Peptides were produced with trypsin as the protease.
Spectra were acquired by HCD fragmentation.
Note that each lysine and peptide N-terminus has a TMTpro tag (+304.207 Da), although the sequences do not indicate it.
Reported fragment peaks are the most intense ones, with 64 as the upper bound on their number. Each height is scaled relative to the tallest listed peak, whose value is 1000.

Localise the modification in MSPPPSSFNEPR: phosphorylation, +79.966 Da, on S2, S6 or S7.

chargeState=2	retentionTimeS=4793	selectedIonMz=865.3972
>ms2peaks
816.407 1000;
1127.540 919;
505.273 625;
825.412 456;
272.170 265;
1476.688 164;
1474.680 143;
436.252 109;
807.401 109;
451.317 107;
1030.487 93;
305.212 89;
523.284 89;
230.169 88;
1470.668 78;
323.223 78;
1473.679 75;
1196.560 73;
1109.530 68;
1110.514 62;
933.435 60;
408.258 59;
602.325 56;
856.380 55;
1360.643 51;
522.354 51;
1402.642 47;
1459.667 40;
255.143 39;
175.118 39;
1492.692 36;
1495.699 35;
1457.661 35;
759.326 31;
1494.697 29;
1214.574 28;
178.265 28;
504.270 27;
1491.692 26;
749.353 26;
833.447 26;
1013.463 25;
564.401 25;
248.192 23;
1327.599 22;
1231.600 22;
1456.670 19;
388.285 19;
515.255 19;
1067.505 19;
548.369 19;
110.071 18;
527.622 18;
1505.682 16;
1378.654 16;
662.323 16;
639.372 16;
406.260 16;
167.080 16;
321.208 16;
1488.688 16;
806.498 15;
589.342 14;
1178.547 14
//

Answer: S2 (MS[+79.9663]PPPSSFNEPR). S2 accounts for y8 at 933.435, y9 at 1030.487 and y10 at 1127.540, which S6 cannot do. S2 fits y8 at 933.435, y9 at 1030.487 and y10 at 1127.540; the alternative, S7, fails to.

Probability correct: 99%
Annotation: 175.118 y1 | 255.143 y2-17 | 272.170 y2 | 305.212 whole tag | 408.258 a1 | 436.252 b1 | 505.273 b2-98 | 515.255 y4 | 602.325 b3-98 | 662.323 y5 | 749.353 y6 | 816.407 precursor-98^2 | 933.435 y8 | 1013.463 y9-17 | 1030.487 y9 | 1109.530 y10-18 | 1110.514 y10-17 | 1127.540 y10 | 1196.560 y11-98 | 1231.600 b9-98 | 1360.643 b10-98